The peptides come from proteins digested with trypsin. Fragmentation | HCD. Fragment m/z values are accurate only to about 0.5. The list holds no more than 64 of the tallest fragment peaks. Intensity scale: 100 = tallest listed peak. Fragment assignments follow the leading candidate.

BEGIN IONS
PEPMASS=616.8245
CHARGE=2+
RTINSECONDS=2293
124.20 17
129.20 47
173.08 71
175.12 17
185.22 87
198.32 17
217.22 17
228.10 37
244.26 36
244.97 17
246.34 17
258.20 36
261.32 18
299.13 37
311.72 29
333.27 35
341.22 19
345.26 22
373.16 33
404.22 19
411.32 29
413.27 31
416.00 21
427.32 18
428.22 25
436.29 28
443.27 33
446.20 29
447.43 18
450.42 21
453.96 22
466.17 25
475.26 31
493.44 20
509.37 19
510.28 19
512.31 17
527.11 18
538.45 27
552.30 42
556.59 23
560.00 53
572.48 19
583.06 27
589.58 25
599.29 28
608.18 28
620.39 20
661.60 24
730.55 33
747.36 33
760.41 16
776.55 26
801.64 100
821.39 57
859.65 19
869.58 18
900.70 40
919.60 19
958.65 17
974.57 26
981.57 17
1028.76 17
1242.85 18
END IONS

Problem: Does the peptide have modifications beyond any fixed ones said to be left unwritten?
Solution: Affirmative: oxidation on M2.

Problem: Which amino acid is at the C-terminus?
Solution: Arginine [R].

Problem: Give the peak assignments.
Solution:
| m/z | ion |
|---|---|
| 175.12 | y1+ +R |
| 345.26 | y3+ +AV |
| 730.55 | y7+ |
| 801.64 | y8+ +A |
| 900.70 | y9+ +V |
| 1028.76 | y10+ +Q |
| 333.27 | b3+ +GM(+15.99)Q |
| 404.22 | a4+ |
| 608.18 | p-H2O++ |

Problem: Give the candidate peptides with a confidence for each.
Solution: GM(+15.99)QVALGTNAVR
Posterior probability: 99%
Not ruled out: none close

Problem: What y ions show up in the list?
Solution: y1, y3, y7, y8, y9 and y10.

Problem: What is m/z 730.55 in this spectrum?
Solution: Ion: y7+. m/z: 730.55. Corresponds to the last 7 residues (LGTNAVR), charge 1+.